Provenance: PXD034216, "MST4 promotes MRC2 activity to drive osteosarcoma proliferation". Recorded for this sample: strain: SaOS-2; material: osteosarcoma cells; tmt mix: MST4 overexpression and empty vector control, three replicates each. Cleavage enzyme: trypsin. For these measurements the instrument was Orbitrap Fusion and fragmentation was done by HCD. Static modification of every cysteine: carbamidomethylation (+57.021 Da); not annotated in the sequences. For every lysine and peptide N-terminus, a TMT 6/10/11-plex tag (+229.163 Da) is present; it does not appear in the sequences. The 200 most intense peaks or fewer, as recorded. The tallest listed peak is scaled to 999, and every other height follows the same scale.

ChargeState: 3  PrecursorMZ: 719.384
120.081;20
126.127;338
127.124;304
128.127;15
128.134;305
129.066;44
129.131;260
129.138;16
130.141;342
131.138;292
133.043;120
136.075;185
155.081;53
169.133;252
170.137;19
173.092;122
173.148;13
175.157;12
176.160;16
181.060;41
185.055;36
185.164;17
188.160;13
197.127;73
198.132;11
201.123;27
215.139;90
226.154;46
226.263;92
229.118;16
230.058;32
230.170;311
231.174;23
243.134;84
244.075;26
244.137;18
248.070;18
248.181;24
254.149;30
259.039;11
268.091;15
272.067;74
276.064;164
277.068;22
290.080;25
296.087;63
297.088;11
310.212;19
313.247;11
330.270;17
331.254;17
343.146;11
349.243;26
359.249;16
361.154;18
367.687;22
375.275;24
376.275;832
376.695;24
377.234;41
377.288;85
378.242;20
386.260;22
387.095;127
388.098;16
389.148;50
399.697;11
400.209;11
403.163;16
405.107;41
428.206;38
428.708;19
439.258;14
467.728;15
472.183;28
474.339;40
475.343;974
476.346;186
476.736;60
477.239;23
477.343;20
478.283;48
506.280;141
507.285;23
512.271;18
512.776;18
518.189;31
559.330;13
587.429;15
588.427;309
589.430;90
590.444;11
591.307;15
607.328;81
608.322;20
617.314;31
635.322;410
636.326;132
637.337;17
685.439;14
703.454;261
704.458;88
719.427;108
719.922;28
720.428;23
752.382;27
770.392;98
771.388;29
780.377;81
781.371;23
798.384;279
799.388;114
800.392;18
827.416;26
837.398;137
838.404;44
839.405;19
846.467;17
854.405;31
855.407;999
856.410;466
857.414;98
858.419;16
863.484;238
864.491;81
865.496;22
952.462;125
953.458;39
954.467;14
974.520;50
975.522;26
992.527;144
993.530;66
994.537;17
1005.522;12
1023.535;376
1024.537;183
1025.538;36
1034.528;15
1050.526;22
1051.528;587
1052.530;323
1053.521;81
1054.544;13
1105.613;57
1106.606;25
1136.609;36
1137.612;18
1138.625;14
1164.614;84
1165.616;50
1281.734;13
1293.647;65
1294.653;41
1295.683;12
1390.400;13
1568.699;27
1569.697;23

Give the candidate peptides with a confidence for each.
FEEYGPVIECDIVK (firm)

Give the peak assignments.
mz,ion
855.407,b5
475.343,y2
376.275,y1
1051.528,b7
856.410,b5 isotope
635.322,b3
1023.535,a7
130.141,reporter
126.127,reporter
1052.530,b7 isotope
230.170,whole tag
588.427,y3
128.134,reporter
127.124,reporter
131.138,reporter
798.384,b4
703.454,y4
129.131,reporter
169.133,int(PV-CO)
863.484,y5
476.346,y2 isotope
136.075,imm(Y)
1024.537,a7 isotope
276.064,int(CD)
992.527,y6
506.280,b2
837.398,b5-H2O
636.326,b3 isotope
387.095,int(ECD-H2O)
952.462,b6
133.043,imm(C(cam))
799.388,b4 isotope
770.392,a4
857.414,b5 2nd isotope
215.139,int(IE-CO)
589.430,y3 isotope
704.458,y4 isotope
243.134,int(IE)
1164.614,b8
780.377,b4-H2O
607.328,a3
864.491,y5 isotope
272.067,int(EC-H2O)
197.127,int(PV)
993.530,y6 isotope
1293.647,b9
1105.613,y7
155.081,int(GP)
974.520,y6-H2O
389.148,int(CDI)
1165.616,b8 isotope
478.283,a2
838.404,b5-H2O isotope
405.107,int(ECD)
377.234,b1
1294.653,b9 isotope
953.458,b6 isotope
1136.609,a8
1025.538,a7 2nd isotope
518.189,int(IECD)
617.314,b3-H2O
254.149,int(GPV)
771.388,a4 isotope
1568.699,b11
201.123,int(DI-CO)
349.243,a1
827.416,a5
975.522,y6-H2O isotope
1106.606,y7 isotope
290.080,int(EC)
507.285,b2 isotope
231.174,whole tag isotope
1569.697,b11 isotope
865.496,y5 2nd isotope
277.068,int(CD) isotope
120.081,imm(F)
310.212,int(PVI)
170.137,int(PV-CO) isotope
839.405,b5-H2O 2nd isotope
248.070,int(CD-CO)
244.137,int(IE) isotope
800.392,b4 2nd isotope
1137.612,a8 isotope
994.537,y6 2nd isotope
129.138,reporter
359.249,y1-NH3
229.118,int(DI)
858.419,b5 3rd isotope
403.163,int(IEC)
388.098,int(ECD-H2O) isotope
128.127,reporter
954.467,b6 2nd isotope
1138.625,a8 2nd isotope
685.439,y4-H2O
198.132,int(PV) isotope